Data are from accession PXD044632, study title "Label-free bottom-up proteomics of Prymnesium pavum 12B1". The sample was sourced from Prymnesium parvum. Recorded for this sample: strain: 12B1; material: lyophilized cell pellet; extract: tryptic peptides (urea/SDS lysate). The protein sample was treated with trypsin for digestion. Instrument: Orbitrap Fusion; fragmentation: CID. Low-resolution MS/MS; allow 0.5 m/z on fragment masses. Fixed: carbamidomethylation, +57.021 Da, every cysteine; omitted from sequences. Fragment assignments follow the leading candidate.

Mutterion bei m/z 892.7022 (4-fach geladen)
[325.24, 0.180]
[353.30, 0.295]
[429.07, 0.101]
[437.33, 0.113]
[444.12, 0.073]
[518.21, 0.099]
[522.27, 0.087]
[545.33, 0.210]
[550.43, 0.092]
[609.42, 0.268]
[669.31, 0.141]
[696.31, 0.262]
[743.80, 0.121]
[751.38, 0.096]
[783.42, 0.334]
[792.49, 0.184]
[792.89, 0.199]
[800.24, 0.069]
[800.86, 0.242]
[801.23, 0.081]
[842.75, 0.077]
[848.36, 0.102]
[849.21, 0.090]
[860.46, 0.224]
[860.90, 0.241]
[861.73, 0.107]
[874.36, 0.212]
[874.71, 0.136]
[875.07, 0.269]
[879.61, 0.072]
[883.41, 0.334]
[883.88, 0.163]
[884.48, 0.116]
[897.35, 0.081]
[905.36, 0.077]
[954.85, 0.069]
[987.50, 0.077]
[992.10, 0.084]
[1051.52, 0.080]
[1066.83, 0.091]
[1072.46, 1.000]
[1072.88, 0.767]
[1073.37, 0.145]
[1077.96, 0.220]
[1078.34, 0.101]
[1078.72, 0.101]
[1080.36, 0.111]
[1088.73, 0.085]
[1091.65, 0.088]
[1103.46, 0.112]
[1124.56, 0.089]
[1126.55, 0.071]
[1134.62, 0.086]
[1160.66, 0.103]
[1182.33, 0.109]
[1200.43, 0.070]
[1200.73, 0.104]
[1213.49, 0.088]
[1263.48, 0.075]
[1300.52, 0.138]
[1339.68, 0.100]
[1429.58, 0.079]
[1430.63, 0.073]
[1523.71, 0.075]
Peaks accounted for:
325.24  a4
353.30  b4
609.42  y5
696.31  y6
783.42  y7
897.35  b10
987.50  b20-H2O++
1072.46  y30+++
1077.96  b21++
1124.56  y20++
1126.55  y10
1134.62  b22++
1213.49  y11
1263.48  b13
1300.52  y12
Plausible peptides:
1) VPGVPSGTSDLRPGNYLAPIYLSSDDLSSPTHVR (good, 90%)
Modified residues: none
Matched intensity: 33%
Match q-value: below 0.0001
Source protein: Uncharacterized protein (AB1Y20_013583, A0AB34IFI7)
Residues: 5612-5645
Organism: Prymnesium parvum
Observed mass: 3566.780 Da
Residues the ladder does not order: V1-V4, P5-D10, L11-P13, N15-Y21, D25-L27, P30-R34